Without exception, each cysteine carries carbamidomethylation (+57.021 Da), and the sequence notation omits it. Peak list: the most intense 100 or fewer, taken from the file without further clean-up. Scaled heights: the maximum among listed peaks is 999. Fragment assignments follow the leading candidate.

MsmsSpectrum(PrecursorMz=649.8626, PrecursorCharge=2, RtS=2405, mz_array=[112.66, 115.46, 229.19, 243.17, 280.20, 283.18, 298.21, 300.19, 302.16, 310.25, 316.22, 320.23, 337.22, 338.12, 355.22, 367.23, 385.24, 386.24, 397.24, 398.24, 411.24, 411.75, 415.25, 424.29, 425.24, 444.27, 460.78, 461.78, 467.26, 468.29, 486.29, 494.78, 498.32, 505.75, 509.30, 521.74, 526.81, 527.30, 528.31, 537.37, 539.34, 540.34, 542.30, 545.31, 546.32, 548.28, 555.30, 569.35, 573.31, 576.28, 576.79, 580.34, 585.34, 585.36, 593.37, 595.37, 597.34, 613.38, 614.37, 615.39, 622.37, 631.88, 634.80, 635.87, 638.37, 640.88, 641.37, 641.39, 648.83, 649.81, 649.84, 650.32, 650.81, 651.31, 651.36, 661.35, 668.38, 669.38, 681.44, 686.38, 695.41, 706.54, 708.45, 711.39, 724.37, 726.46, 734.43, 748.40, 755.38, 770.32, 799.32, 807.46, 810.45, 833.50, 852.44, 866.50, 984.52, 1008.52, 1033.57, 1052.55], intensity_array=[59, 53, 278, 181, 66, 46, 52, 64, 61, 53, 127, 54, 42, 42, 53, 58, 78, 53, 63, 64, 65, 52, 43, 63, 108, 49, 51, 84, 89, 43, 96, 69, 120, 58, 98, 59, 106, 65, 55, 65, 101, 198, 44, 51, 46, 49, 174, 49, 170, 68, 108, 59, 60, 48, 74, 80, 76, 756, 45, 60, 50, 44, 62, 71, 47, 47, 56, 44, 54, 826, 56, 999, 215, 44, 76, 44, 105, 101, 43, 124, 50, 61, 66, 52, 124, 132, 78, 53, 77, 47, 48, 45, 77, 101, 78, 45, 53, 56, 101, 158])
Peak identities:
229.19  y2 +PL
613.38  y6
726.46  y7 +L
243.17  b2 +LE
415.25  b4 +TA
486.29  b5 +A
573.31  b6 +S
686.38  b7 +L
298.21  y3-H2O
411.24  y4-H2O
498.32  y5-H2O
595.37  y6-H2O
708.45  y7-H2O
866.50  y9-H2O
397.24  b4-H2O
555.30  b6-H2O
668.38  b7-H2O
852.44  b9-H2O
1052.55  b11-H2O
545.31  a6
316.22  y3 or a3
640.88  parent-H2O++
614.37  y6 isotope
Top hit: LETAASLPSLSPL (99%)
Formula: C58H99N13O20
Calculated mass: 1297.7129 Da
Mass error: -1.8 ppm
Share of listed intensity explained: 31%
Cleavages seen: 6 of 12
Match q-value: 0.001
Species: Homo sapiens
Order taken from the database: L1-E2, T3-A4, P8-S11, P12-L13

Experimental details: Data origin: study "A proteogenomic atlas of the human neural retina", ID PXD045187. The sample was obtained from Homo sapiens. Recorded for this sample: material: neural retina; clinical group: healthy (no visual impairment). Proteins were proteolysed with chymotrypsin. Instrument used: timsTOF Pro 2. Fragments were measured at unit resolution, so match them within 0.5 m/z.